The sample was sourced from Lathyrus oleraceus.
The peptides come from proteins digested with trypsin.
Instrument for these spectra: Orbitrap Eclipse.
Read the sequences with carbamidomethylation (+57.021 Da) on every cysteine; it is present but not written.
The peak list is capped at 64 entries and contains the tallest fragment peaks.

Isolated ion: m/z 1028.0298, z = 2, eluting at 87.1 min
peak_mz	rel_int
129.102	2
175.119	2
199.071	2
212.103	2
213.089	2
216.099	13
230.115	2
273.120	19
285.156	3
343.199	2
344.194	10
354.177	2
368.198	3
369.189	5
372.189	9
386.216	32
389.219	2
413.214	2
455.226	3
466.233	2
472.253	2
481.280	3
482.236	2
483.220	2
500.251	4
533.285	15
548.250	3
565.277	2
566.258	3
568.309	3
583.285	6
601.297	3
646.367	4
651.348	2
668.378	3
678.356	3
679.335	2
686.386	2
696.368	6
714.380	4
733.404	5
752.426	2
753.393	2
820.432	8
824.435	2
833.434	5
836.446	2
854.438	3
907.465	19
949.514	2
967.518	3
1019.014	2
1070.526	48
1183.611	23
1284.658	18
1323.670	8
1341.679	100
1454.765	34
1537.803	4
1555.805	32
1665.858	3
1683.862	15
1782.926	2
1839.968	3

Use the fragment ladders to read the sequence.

A precursor at m/z 1028.0298 with charge 2+ means a neutral mass of 2054.045 Da.

y ions, from the C-terminus, starting at water plus a proton (19.018):
y1 175.119: +156.101 = R
y3 386.216: +211.097 = a gap, perhaps N + P
y4 533.285: +147.069 = F
y5 646.367: +113.082 = L/I
y6 733.404: +87.037 = S
y7 820.432: +87.028 = S
y8 907.465: +87.033 = S
y9 1070.526: +163.061 = Y
y10 1183.611: +113.085 = L/I
y11 1284.658: +101.047 = T
y12 1341.679: +57.021 = G
y13 1454.765: +113.086 = L/I
y14 1555.805: +101.040 = T
y15 1683.862: +128.057 = Q
y16 1782.926: +99.064 = V
Gap from the last y ion to MH+: 272.13 = a gap, left open

Stepping through the b ions from the N-terminus, beginning from a proton (1.007):
b2 216.099: +215.092 = a gap, perhaps N + T, or Q + S
b3 273.120: +57.021 = G
b4 372.189: +99.069 = V
b5 500.251: +128.062 = Q
b6 601.297: +101.046 = T
b7 714.380: +113.083 = L/I

From these steps alone: <gap 215.092>GVQTLGTLYSSSLF<gap 211.097>R. L stands for leucine or isoleucine, which have the same mass.

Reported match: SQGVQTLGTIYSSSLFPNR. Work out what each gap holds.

SQ accounts for the 215.092 gap (calc. 215.091).
PN accounts for the 211.097 gap (calc. 211.096).
The peptide's calculated mass is 2054.043 Da.

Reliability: confident
Marked peaks: {"175.119": "y1", "386.216": "y3", "533.285": "y4", "646.367": "y5", "733.404": "y6", "820.432": "y7", "907.465": "y8", "1070.526": "y9", "1183.611": "y10", "1284.658": "y11", "1341.679": "y12", "1454.765": "y13", "1555.805": "y14", "1683.862": "y15", "1782.926": "y16", "1839.968": "y17", "216.099": "b2", "273.120": "b3", "372.189": "b4", "500.251": "b5", "601.297": "b6", "714.380": "b7", "369.189": "y3-17", "1323.670": "y12-18", "1537.803": "y14-18", "1665.858": "y15-18", "833.434": "y15-18(2+)", "199.071": "b2-17", "354.177": "b4-18", "482.236": "b5-18", "483.220": "b5-17", "583.285": "b6-18", "696.368": "b7-18", "753.393": "b8-18", "854.438": "b9-18", "967.518": "b10-18", "344.194": "a4", "472.253": "a5", "686.386": "a7", "1019.014": "p-18(2+)", "212.103": "int. PN", "230.115": "int. QT", "285.156": "int. QGV", "343.199": "int. QTL", "413.214": "int. QGVQ"}